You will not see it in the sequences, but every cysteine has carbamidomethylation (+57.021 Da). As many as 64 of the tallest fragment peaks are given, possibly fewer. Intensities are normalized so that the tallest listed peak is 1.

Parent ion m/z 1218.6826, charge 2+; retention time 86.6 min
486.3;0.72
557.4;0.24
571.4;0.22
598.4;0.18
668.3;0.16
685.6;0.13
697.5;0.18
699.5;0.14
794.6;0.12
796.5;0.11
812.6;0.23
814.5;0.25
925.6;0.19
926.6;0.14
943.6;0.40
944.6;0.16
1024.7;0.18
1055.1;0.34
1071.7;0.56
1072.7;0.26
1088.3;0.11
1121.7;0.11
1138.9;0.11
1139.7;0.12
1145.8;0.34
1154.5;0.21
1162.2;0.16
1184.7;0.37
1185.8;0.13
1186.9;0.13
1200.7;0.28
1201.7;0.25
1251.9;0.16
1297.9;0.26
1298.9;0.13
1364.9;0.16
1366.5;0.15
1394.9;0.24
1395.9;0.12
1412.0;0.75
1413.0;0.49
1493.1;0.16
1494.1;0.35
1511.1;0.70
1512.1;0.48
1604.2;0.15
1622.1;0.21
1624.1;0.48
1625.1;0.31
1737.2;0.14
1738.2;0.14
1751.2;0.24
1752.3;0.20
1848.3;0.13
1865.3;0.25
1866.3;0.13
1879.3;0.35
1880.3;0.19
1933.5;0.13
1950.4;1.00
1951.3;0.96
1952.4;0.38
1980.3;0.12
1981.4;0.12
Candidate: [Carbamyl]-ATLKDQLIVNLLKEEQAPQNK
Confidence: 0.75
Next best: ATLK[Carbamyl]DQLIVNLLKEEQAPQNK (0.10); other (0.15)
Localization is not certain.
From protein: L-lactate dehydrogenase A chain (Ldha, P06151) | Location: 2-22 | Species: Mus musculus
Peak annotations under the best match:
y4 486.3
y5 557.4
y6 685.6
y7 814.5
y8 943.6
y9 1071.7
y10 1184.7
y11 1297.9
y12 1412.0
y13 1511.1
y14 1624.1
y15 1737.2
y16 1865.3
y17 1980.3
b10 1139.7
b13 1494.1
b18^2+ 1024.7
b20^2+ 1145.8
y8-H2O 925.6
y12-NH3 1394.9
b10-H2O 1121.7
b7-NH3 or y7-H2O 796.5
y8 isotope 944.6
y9 isotope 1072.7
y10 isotope 1185.8
y11 isotope 1298.9
y12-NH3 isotope 1395.9
y12 isotope 1413.0
y13 isotope 1512.1
y14 isotope 1625.1
y15 isotope 1738.2
y16 isotope 1866.3
y17 isotope 1981.4

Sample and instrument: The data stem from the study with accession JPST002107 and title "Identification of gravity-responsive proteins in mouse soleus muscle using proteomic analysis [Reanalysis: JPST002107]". Organism(s): Mus musculus. The proteins were cleaved with trypsin. The instrument in this experiment was LTQ Orbitrap Elite; ions were fragmented by CID. Fragment masses are of low resolution, good to about 0.5 m/z.